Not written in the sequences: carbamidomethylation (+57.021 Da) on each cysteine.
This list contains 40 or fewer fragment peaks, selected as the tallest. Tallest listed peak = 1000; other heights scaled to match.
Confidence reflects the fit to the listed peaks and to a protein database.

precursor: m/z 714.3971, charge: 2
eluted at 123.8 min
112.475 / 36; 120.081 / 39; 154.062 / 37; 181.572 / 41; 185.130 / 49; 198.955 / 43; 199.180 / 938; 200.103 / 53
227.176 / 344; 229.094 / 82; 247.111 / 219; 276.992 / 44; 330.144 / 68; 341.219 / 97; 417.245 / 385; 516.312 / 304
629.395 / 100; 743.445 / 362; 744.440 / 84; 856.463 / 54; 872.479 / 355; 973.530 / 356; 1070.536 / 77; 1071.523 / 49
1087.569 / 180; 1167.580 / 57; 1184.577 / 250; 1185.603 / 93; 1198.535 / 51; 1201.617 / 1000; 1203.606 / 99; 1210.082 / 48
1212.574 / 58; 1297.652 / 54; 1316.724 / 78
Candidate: IINNTENLVREL (99%)
Modifications: none
Elemental formula: C61H106N18O21
Bonds covered: 8 of 11
From protein: Phosphoserine aminotransferase (PSAT1, Q9Y617)
Organism: Homo sapiens
Stretches of unproven order: R10-L12
Peaks accounted for: 417.245 (y3 +REL), 516.312 (y4 +V), 629.395 (y5 +L), 743.445 (y6 +N), 872.479 (y7 +E), 973.530 (y8 +T), 1087.569 (y9 +N), 1201.617 (y10 +N), 227.176 (b2 +II), 341.219 (b3 +N), 1070.536 (y9-NH3), 1184.577 (y10-NH3), 1297.652 (y11-NH3), 199.180 (a2), 229.094 (internal NN)

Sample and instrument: The sample comes from Homo sapiens. Recorded for this sample: method: Q Exactive, LC-MS/MS. The fragmentation method was HCD.